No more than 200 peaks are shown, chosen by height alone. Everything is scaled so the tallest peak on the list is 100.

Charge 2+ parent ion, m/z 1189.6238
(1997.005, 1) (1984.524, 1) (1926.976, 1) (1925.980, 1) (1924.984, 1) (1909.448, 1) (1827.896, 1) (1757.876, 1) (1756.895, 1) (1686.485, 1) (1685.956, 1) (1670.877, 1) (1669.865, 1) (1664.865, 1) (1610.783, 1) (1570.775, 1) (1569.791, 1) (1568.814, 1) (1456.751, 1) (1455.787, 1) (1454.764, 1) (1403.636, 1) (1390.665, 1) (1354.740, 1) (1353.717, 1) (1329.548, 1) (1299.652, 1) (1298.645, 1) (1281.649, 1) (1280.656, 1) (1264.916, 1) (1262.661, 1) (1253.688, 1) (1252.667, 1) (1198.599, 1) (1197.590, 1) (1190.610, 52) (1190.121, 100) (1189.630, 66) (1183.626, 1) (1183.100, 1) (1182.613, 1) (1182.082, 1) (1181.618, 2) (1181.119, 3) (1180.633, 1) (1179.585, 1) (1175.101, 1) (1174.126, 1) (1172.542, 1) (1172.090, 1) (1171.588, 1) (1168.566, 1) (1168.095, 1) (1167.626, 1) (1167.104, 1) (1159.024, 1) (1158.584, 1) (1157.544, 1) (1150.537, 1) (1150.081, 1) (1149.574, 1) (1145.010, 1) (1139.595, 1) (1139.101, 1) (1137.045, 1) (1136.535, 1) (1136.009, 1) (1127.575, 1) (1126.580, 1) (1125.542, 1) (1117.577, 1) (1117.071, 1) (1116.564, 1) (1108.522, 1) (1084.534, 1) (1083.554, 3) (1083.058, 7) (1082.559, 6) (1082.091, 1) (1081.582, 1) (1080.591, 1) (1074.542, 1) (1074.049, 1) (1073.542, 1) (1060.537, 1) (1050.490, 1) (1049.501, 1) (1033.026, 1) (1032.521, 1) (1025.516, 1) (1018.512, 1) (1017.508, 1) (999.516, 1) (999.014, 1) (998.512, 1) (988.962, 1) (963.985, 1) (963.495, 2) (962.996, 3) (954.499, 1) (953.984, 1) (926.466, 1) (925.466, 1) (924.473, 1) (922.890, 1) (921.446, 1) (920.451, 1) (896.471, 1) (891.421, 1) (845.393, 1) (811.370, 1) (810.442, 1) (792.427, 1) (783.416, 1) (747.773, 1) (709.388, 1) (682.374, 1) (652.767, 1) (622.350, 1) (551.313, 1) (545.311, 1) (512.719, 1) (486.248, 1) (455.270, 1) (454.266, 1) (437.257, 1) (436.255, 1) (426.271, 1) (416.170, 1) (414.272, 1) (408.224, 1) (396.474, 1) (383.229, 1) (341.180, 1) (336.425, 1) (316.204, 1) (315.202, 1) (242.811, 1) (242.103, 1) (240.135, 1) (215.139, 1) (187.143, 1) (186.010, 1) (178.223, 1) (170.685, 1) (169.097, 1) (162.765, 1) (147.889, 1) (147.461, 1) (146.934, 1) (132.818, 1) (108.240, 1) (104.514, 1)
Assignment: TLPAAPASTNTTATPSLTHMVPAK
Probability: 99%
Modifications: none; Elemental formula: C103H172N28O34S; Calculated monoisotopic mass: 2377.2311 Da; Measured neutral mass: 2377.233 Da; Stretches of unproven order: P3-A4, P15-L17, P22-A23
Fragment annotation: 169.10 [internal-PA] | 187.14 [a2] | 215.14 [b2] | 240.14 [internal-PAA] | 315.20 [y3] | 316.20 [y3 isotope] | 383.23 [b4] | 408.22 [internal-PAAPA] | 414.27 [y4] | 426.27 [a5] | 436.26 [b5-H2O] | 437.26 [b5-H2O isotope] | 454.27 [b5] | 455.27 [b5 isotope] | 545.31 [y5] | 551.31 [b6] | 622.35 [b7] | 682.37 [y6] | 709.39 [b8] | 783.42 [y7] | 792.43 [b9-H2O] | 810.44 [b9] | 924.47 [b10] | 953.98 [y19-H2O 2+] | 954.50 [y19-NH3 2+] | 963.00 [y19 2+] | 963.50 [y19 2+ isotope] | 998.51 [y20 2+] | 999.01 [y20 2+ isotope] | 999.52 [y20 2+ 2nd isotope] | 1025.52 [b11] | 1032.52 [b21 2+] | 1033.03 [b21 2+ isotope] | 1073.54 [y22-H2O 2+] | 1074.05 [y22-NH3 2+] | 1074.54 [y22-NH3 2+ isotope] | 1080.59 [y10] | 1082.56 [y22 2+] | 1083.06 [y22 2+ isotope] | 1083.55 [y22 2+ 2nd isotope] | 1116.56 [b23 2+] | 1117.07 [b23 2+ isotope] | 1117.58 [b23 2+ 2nd isotope] | 1126.58 [b12] | 1127.58 [b12 isotope] | 1139.10 [y23 2+] | 1139.60 [y23 2+ isotope] | 1179.59 [b13-H2O] | 1180.63 [p-H2O 2+] | 1181.12 [p-NH3 2+] | 1181.62 [p-NH3 2+ isotope] | 1189.63 [p 2+] | 1197.59 [b13] | 1198.60 [b13 isotope] | 1252.67 [y12] | 1280.66 [b14-H2O] | 1281.65 [b14-NH3] | 1298.65 [b14] | 1299.65 [b14 isotope] | 1353.72 [y13] | 1454.76 [y14] | 1568.81 [y15] | 1669.87 [y16] | 1670.88 [y16 isotope] | 1756.90 [y17] | 1827.90 [y18] | 1924.98 [y19] | 1925.98 [y19 isotope] | 1926.98 [y19 2nd isotope]

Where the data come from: Recorded for this sample: run type: standard. Peptides were fragmented with HCD. Sample: chemically synthesised peptides.